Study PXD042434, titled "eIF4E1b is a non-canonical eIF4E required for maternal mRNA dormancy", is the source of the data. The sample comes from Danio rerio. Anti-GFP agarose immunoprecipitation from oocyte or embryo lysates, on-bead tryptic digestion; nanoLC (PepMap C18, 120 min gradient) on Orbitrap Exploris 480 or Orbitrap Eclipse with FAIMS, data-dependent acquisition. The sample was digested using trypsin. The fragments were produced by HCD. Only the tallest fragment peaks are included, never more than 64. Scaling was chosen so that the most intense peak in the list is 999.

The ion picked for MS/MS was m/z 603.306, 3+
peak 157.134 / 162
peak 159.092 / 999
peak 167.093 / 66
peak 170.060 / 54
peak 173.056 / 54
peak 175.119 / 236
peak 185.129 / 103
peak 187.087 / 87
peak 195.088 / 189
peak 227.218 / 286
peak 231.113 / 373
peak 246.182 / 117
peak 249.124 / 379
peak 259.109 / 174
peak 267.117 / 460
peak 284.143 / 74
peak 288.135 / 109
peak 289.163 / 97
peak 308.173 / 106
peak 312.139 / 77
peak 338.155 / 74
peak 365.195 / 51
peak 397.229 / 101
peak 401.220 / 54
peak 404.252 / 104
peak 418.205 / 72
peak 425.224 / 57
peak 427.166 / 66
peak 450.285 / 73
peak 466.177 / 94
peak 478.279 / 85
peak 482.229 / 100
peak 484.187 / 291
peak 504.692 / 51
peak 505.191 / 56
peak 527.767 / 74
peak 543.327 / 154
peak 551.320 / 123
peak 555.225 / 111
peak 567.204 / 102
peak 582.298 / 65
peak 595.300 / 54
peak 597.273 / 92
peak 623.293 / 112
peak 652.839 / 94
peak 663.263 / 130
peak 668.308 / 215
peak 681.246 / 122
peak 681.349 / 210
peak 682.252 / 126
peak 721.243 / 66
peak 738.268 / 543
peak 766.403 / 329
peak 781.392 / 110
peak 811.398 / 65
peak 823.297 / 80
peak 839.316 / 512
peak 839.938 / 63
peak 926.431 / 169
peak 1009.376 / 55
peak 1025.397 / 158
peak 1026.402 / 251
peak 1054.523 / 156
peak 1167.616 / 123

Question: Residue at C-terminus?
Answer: Lysine, K.

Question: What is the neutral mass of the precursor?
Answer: First m/z − 1.00728, then × 3: 1806.896 Da.

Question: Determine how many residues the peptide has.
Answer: It has 16 residues.

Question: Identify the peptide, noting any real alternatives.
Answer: EFGLGHIKDEMFGTVK
Posterior probability: 99%

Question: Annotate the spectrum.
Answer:
ion	m/z
y(2)	246.182
y(4)	404.252
y(5)	551.320
y(7)	811.398
y(8)	926.431
y(9)	1054.523
y(9) 2+	527.767
y(10)	1167.616
y(11) 2+	652.839
y(12) 2+	681.349
y(14) 2+	766.403
y(15) 2+	839.938
b(2)-H2O	259.109
b(6)-H2O	623.293
a(2)	249.124
LGH internal	308.173
GLGH internal	365.195